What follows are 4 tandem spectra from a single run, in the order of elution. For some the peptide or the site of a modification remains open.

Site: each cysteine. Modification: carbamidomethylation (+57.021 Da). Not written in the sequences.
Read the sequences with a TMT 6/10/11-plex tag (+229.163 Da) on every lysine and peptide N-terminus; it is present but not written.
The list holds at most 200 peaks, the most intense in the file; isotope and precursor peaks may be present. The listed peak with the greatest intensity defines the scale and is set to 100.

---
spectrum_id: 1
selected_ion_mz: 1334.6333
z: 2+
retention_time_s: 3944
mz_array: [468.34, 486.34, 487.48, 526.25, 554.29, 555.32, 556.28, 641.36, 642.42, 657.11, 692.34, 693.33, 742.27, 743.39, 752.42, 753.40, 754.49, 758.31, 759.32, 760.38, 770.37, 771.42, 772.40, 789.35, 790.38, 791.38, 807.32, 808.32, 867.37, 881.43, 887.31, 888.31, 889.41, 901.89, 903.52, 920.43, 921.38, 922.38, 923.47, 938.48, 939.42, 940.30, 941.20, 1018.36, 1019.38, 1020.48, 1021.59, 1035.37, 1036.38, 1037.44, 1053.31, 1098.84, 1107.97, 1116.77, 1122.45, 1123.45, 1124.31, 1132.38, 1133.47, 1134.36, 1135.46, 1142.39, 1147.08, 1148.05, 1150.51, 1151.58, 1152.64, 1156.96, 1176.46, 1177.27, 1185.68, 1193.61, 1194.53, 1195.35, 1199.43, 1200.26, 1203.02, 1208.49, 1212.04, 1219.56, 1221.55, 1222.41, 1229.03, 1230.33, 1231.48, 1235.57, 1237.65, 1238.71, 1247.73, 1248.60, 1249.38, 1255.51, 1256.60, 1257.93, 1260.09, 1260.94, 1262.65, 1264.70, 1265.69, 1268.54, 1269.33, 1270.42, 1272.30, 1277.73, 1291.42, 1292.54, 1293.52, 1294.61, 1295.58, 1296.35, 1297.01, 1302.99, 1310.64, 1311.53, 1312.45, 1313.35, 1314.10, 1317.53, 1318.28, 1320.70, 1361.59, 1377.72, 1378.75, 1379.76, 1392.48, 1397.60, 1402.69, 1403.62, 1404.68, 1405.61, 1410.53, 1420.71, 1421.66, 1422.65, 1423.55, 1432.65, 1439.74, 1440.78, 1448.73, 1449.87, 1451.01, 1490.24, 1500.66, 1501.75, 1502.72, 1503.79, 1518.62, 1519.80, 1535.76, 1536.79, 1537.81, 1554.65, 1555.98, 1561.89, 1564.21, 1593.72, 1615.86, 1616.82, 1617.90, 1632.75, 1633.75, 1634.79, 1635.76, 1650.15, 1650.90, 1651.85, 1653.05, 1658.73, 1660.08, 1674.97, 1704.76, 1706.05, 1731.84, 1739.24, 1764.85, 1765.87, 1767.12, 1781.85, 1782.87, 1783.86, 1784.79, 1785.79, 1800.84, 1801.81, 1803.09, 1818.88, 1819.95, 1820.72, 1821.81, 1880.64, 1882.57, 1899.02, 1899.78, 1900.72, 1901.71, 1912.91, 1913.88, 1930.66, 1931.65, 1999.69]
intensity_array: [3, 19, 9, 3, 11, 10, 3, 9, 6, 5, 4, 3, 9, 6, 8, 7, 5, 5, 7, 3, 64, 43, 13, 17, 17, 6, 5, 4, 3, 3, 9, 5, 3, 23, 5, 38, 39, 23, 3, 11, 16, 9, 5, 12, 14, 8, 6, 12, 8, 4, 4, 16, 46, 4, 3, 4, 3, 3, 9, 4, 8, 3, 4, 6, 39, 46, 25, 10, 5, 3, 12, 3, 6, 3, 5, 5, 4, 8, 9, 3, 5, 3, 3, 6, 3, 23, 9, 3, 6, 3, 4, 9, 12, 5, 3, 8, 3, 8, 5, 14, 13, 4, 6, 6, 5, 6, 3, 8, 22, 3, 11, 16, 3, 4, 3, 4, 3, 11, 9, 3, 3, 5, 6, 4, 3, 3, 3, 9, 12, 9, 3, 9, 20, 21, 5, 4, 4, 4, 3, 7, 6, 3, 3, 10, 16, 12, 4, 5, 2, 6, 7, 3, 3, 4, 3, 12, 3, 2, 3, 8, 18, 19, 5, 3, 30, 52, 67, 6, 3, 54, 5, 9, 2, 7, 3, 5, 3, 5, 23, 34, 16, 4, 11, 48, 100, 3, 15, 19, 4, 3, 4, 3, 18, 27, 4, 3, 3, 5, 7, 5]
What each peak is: y4-H2O = 468.34, y4 = 486.34, b3 = 554.29, b4 = 641.36, y6-H3PO4 = 692.34, b5-H2O = 752.42, b5 = 770.37, y7-H3PO4 = 789.35, y6 = 790.38, y6+i = 791.38, b6 = 867.37, y7 = 887.31, y7+i = 888.31, y8-H3PO4 = 920.43, y8 = 1018.36, b8 or y9-H3PO4 = 1035.37, y20^2 = 1107.97, y10-H3PO4 = 1122.45, y9 = 1133.47, y9+i = 1134.36, b9 = 1150.51, y11-H3PO4 = 1193.61, b11 = 1377.72, y13-H3PO4 = 1420.71, b12 = 1448.73, y13-H2O = 1500.66, y13-NH3 = 1501.75, b14-H2O = 1632.75, y14 = 1633.75, y14+i = 1634.79, b14 = 1650.90, y15 = 1704.76, b15-NH3 = 1764.85, b15 = 1781.85, y17-H3PO4 = 1800.84, y16 = 1801.81
Match: QPVSEPPADQVASDMPHS(+79.97)PTLR
Certainty: good, 95%
Not ruled out: none
Monoisotopic mass: 2667.2567 Da | Protein: BCL-6 corepressor (BCOR, Q6W2J9) | Location: 1110-1131 | Residues whose order the peaks leave open: Q1-P2, Q10-V11, H17-S18, P19-R22

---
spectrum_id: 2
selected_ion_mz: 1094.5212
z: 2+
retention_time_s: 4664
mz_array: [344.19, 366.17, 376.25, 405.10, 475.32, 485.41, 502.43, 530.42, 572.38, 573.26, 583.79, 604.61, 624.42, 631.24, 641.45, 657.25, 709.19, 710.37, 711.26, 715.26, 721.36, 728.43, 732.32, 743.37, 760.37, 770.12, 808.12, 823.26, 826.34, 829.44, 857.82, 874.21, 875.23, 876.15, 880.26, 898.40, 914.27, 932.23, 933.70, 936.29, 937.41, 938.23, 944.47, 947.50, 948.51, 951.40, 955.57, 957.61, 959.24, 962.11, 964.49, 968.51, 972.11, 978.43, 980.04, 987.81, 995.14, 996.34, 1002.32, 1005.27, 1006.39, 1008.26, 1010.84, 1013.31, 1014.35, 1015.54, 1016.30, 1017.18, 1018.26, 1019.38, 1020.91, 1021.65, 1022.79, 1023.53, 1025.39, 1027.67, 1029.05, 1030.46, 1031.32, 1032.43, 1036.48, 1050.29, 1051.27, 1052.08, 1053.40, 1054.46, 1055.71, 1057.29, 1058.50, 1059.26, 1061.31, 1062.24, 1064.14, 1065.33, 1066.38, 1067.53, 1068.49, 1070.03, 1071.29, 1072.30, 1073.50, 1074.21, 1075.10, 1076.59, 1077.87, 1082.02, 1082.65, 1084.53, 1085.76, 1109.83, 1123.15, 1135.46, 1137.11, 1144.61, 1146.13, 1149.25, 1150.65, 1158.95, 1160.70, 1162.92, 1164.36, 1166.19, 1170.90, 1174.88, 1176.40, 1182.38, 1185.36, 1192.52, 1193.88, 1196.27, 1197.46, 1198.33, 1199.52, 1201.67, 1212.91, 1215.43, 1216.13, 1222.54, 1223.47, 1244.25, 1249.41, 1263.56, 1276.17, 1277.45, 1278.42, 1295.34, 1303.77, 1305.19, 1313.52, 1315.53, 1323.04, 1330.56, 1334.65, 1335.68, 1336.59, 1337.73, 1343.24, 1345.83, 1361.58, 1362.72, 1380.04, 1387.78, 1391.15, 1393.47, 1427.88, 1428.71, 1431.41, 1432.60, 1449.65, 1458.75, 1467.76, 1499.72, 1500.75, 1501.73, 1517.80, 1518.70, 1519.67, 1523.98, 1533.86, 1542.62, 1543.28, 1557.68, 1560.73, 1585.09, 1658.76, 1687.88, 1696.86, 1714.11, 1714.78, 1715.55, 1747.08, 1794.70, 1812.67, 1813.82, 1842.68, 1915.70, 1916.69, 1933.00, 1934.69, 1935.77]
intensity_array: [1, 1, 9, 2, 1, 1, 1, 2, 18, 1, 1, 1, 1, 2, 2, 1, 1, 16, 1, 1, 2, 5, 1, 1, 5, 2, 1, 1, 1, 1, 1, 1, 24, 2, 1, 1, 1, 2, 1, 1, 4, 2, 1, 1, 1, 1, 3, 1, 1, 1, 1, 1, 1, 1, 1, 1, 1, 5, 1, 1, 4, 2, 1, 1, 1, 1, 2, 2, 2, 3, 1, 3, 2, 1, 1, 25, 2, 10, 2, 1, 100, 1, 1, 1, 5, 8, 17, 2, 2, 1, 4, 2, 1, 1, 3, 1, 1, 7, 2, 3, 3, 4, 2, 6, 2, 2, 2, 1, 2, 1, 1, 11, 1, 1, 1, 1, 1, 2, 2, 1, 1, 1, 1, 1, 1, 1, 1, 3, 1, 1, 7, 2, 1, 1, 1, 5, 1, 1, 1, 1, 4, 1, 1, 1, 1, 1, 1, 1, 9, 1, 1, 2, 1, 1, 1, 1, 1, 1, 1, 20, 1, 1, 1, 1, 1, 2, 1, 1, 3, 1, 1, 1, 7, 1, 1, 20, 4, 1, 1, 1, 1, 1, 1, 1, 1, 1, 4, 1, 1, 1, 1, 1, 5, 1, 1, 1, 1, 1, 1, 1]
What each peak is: y1 = 376.25, y3 = 572.38, y3+i = 573.26, y5-H3PO4 = 728.43, b4 = 760.37, b5 = 875.23, b5+i = 876.15, y8-H3PO4 = 955.57, y7 = 996.34, b6 = 1006.39, y8-NH3 = 1036.48, y8 = 1053.40, b7 = 1135.46, b8 = 1192.52, y10-H3PO4 = 1215.43, b9 = 1249.41, y10 = 1313.52, b10 = 1362.72, y11 = 1428.71, b11 = 1449.65, b12-H3PO4 = 1518.70, b12-H3PO4+i = 1519.67, b14 = 1812.67, b14+i = 1813.82
Match: NWTEDMEGGISS(+79.97)PVK
Certainty: firm, 98%
Not ruled out: none
Monoisotopic mass: 2187.0325 Da | Protein: Nuclear factor 1 C-type (NFIC, P08651) | Location: 312-326 | Residues whose order the peaks leave open: N1-E4, P13-V14

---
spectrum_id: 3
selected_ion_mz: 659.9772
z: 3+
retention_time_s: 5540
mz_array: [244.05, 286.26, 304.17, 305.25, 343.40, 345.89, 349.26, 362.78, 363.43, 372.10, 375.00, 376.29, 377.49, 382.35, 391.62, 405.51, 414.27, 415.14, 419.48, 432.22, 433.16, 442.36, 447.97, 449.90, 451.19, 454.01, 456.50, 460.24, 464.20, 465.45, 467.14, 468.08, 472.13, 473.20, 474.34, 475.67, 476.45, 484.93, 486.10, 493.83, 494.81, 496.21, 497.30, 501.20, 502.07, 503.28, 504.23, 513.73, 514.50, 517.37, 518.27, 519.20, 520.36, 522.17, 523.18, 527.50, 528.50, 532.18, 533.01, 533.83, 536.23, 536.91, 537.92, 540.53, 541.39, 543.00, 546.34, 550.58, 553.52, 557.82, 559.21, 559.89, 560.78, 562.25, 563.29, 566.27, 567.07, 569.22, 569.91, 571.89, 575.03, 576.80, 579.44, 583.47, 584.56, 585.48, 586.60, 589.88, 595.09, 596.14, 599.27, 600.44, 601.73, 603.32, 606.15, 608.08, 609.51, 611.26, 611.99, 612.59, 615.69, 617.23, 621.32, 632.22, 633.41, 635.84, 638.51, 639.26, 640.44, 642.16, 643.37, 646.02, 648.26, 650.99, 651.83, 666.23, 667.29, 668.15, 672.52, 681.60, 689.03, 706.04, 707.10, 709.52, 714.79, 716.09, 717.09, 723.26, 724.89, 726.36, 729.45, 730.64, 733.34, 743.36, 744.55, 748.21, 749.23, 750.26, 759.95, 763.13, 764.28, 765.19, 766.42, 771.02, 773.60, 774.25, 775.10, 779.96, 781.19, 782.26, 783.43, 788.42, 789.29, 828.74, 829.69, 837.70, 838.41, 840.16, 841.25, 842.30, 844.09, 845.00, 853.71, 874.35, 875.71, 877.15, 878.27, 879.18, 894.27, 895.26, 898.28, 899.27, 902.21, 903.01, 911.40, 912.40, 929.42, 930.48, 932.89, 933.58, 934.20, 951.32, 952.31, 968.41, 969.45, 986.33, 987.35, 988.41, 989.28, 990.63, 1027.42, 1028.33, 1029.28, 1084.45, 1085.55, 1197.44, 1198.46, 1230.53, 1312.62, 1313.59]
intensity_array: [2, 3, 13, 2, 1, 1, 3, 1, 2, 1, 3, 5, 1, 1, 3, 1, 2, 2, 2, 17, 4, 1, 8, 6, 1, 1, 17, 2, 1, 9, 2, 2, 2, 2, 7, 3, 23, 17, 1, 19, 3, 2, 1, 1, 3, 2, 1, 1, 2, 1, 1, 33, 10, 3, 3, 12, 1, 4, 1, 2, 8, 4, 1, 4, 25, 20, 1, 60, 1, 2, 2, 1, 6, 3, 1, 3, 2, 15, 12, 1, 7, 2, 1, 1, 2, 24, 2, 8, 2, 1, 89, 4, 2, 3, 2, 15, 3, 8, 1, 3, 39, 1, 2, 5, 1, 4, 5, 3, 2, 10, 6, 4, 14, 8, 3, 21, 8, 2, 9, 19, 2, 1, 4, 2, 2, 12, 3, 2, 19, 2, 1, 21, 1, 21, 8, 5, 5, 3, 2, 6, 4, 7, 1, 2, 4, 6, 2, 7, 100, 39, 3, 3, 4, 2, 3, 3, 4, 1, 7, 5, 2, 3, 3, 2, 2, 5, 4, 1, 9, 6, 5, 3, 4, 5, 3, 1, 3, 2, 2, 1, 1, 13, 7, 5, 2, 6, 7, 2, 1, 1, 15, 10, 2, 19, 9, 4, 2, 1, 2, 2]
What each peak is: y2 = 304.17, y3 = 432.22, y3+i = 433.16, y7^2 = 447.97, b7-H3PO4^2 = 465.45, b2 = 474.34, y8^2 = 476.45, b8-H3PO4^2 = 493.83, y4 = 519.20, y4+i = 520.36, b8^2 = 543.00, b9-H3PO4^2 = 550.58, y10^2 = 569.22, b9^2 = 599.27, b10-H3PO4^2 = 608.08, y5 = 666.23, y5+i = 667.29, b11-H3PO4^2 = 681.60, b12-H3PO4^2 = 724.89, b11^2 = 730.64, b5-H3PO4 = 743.36, b5-H3PO4+i = 744.55, y6 = 781.19, y6+i = 782.26, y7 = 894.27, y7+i = 895.26, b7-H3PO4 = 929.42, b7-H3PO4+i = 930.48, y8 = 951.32, y8+i = 952.31, b7 = 1027.42, b7+i = 1028.33, b8 = 1084.45, b8+i = 1085.55, b9 = 1197.44, b9+i = 1198.46, b10 = 1312.62, b10+i = 1313.59
Match: IMSS(+79.97)IGEGIDFSQER
Certainty: tentative, 55%
Not ruled out: IMS(+79.97)SIGEGIDFSQER (tentative, 45%)
Protein: Ankyrin repeat and SAM domain-containing protein 1A (ANKS1A, Q92625) | Location: 674-688

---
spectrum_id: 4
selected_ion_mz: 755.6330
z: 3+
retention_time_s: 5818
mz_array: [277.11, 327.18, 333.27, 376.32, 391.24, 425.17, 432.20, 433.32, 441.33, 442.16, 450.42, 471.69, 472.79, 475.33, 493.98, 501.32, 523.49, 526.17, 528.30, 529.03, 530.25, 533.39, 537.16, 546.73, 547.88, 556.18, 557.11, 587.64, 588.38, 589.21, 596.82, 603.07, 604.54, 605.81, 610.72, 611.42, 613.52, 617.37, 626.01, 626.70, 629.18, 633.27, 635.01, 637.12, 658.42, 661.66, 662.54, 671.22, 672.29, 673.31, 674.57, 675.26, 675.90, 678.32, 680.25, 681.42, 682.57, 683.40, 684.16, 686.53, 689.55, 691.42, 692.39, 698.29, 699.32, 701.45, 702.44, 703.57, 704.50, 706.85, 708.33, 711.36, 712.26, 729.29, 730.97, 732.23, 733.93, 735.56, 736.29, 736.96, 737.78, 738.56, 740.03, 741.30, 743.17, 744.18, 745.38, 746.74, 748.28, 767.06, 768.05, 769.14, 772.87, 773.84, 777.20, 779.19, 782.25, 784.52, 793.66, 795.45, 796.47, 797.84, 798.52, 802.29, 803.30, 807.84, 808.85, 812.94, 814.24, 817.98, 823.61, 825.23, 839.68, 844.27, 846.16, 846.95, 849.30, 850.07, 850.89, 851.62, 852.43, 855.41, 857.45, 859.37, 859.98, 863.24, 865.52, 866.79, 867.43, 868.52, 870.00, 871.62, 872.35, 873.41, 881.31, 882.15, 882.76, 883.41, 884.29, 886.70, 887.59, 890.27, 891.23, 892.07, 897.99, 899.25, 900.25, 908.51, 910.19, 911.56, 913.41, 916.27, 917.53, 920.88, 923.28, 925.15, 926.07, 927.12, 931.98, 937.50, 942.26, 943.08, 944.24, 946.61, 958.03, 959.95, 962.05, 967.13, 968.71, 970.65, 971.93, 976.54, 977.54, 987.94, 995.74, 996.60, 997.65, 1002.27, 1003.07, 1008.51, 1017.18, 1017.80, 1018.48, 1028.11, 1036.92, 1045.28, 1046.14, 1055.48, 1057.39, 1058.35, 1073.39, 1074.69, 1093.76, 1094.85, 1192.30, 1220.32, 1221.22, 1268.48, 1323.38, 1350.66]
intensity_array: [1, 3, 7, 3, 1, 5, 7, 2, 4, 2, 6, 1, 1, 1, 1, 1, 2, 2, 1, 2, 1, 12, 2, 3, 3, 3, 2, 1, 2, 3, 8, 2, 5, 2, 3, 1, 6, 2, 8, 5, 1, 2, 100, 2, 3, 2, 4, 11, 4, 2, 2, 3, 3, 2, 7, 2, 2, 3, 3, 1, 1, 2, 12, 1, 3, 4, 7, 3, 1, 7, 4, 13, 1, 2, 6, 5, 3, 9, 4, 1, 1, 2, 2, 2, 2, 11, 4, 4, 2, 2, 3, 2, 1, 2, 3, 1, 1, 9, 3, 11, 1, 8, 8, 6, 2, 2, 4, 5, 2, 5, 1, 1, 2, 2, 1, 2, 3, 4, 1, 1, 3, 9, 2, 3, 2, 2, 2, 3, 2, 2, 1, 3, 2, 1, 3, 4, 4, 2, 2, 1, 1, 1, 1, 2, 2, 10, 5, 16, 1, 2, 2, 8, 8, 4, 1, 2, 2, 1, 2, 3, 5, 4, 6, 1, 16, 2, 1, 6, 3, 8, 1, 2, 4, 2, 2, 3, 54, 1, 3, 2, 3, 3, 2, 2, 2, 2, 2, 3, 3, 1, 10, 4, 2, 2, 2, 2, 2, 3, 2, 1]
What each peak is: y3 = 425.17, y4 = 556.18, y9^2 = 596.82, y5 = 671.22, y5+i = 672.29, y6 = 802.29, y6+i = 803.30, b11^2 = 855.41, y7-NH3 = 899.25, y7-NH3+i = 900.25, y7 = 916.27, b6 = 1073.39
Match: MWT(+79.97)DTEFENMDMYSR
Certainty: fair, 65%
Not ruled out: MWTDT(+79.97)EFENMDMYSR (speculative, 20%)
Protein: ATPase family AAA domain-containing protein 2B (ATAD2B, Q9ULI0) | Location: 219-233

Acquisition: Taxonomy: Homo sapiens. Sample details: strain: HEK293T; material: cells; extract: phosphopeptide enrichment (Fe-NTA); fraction: 5. Digestion enzyme: trypsin. Acquired on Orbitrap Fusion Lumos with CID. Expect fragment mass errors of up to 0.5 m/z.